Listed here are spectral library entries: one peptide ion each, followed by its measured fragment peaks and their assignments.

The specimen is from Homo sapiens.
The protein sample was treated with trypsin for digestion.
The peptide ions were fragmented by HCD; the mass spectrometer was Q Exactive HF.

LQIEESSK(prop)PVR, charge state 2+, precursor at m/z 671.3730
120.0807 3; 122.2831 3; 129.1025 6; 131.1183 37; 140.1074 20; 175.1196 18 = y1; 197.1283 5 = int PV; 199.1805 4; 208.0974 6; 214.1555 10 = a2
215.1385 5; 225.1239 26 = b2-NH3; 242.1504 95 = b2; 243.1287 6; 298.1388 4; 303.2617 3; 322.1879 14; 354.2131 4 = y3-NH3; 355.2350 10 = b3; 369.1768 3
371.2405 23 = y3; 484.2746 3 = b4; 555.3632 7 = y4; 555.7879 4; 605.8264 11 = y10-H2O++; 637.8159 4; 642.3964 11 = y5; 648.8224 7; 705.3558 5; 729.4261 32 = y6
836.3914 3; 840.4539 4 = y7-H2O; 858.4697 42 = y7; 937.4469 5; 969.5057 6 = y8-H2O; 987.5128 68 = y8; 1019.4810 8; 1082.5747 3; 1100.5970 100 = y9; 1211.6227 7 = y10-NH3
Estimated confidence: 0.90

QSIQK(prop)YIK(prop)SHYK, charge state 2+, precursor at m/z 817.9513
129.1029 26 = y1-H2O; 140.1075 100; 147.1130 13 = y1; 175.1199 30; 216.0980 19 = b2; 242.1499 14 = int IQ; 249.0981 15; 303.2424 15; 310.1773 17 = y2; 311.1718 18 = b3-H2O
329.1814 18 = b3; 447.2324 19 = y3; 534.2679 33 = y4; 563.2883 27; 624.3371 30 = b5-NH3; 644.8596 17 = y9-H2O++; 645.3539 18 = y9-NH3++; 675.3774 20; 718.3903 40 = y5; 731.4050 38
796.1287 19; 796.4700 24; 796.7982 16; 808.9548 39; 809.4527 45; 831.4804 33 = y6; 859.5052 31; 933.3976 21; 970.5723 22; 988.5585 15
994.5378 64 = y7; 1039.6050 13; 1100.6414 33; 1103.5647 20; 1174.6130 20; 1178.6669 41 = y8; 1270.5416 19; 1289.6987 15 = y9-NH3; 1305.6509 36; 1306.7241 16 = y9
Estimated confidence: 0.90